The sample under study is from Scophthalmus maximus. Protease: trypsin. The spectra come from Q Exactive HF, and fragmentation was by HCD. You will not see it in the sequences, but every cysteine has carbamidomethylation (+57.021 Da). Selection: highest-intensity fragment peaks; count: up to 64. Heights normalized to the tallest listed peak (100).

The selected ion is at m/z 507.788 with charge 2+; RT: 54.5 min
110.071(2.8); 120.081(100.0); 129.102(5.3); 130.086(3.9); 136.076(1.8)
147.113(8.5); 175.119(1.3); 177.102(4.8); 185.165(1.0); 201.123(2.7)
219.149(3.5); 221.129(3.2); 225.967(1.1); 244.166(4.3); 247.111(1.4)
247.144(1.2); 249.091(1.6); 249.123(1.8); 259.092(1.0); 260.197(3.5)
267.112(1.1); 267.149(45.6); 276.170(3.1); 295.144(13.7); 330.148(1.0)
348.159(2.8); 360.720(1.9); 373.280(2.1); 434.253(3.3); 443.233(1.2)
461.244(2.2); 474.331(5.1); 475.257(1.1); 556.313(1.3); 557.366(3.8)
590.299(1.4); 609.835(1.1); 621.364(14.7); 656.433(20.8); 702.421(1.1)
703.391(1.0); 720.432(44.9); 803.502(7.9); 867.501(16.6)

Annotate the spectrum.
y1 +K = 147.113, y2 +L = 260.197, y3 +L = 373.280, y4 +T = 474.331, y5 +M(ox) = 621.364, y6 +V = 720.432, y6²⁺ = 360.720, y7 +F = 867.501, y7²⁺ = 434.253, b2 +FF = 295.144, y1-H2O = 129.102, y1-NH3 = 130.086, y5-CH4SO = 557.366, y6-CH4SO = 656.433, y6-H2O = 702.421, y7-CH4SO = 803.502, a2 = 267.149, internal FV-CO = 219.149, internal VM(ox) = 247.111, internal FV = 247.144, internal M(ox)T = 249.091, internal VM(ox)T-H2O = 330.148, internal VM(ox)T = 348.159, internal VM(ox)TL = 461.244, internal M(ox)TLL = 475.257, imm F = 120.081

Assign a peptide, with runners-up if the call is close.
FFVM(ox)TLLK
Confidence: firm

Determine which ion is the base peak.
The m/z 120.081 peak is imm F, meaning the immonium ion of phenylalanine.